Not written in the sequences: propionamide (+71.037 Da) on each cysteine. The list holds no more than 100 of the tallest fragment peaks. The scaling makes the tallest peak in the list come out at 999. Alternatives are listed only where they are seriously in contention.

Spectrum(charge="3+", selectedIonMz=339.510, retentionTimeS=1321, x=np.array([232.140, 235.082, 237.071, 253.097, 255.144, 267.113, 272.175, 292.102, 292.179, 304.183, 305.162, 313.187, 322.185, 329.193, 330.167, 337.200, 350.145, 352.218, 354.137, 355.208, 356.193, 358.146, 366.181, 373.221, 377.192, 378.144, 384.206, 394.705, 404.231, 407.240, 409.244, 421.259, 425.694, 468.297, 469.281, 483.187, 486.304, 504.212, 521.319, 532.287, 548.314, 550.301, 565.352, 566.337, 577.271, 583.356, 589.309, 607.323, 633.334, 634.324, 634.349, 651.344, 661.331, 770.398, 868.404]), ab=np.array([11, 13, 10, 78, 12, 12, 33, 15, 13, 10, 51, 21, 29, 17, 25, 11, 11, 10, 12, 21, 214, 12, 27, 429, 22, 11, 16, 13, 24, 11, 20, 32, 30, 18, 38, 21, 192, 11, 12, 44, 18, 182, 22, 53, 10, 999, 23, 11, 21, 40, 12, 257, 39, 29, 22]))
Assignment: LDHTEVFR
Probability correct: 99%
Other contenders: none found
PTMs: none
Formula: C45H69N13O14
Calculated monoisotopic mass: 1015.5087 Da
Explained intensity: 24%
Bonds covered: 5 of 7
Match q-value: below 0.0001
From protein: Myotubularin-related protein 5 (SBF1, O95248)
Residues: 140-147
Measured neutral mass: 1015.508 Da
Fragment matches: 305.162 -> y2-NH3; 322.185 -> y2; 330.167 -> int(TEV); 366.181 -> b3; 394.705 -> y6^2+; 404.231 -> y3-NH3; 421.259 -> y3; 483.187 -> int(DHTE); 532.287 -> y4-H2O; 550.301 -> y4; 633.334 -> y5-H2O; 634.324 -> y5-NH3; 651.344 -> y5; 770.398 -> y6-H2O

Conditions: The sample was sourced from Homo sapiens. The sample: material: cerebral cortex; clinical group: chronic traumatic encephalopathy; extract: sarkosyl-insoluble fraction. The digestion used trypsin. MS used: timsTOF Pro.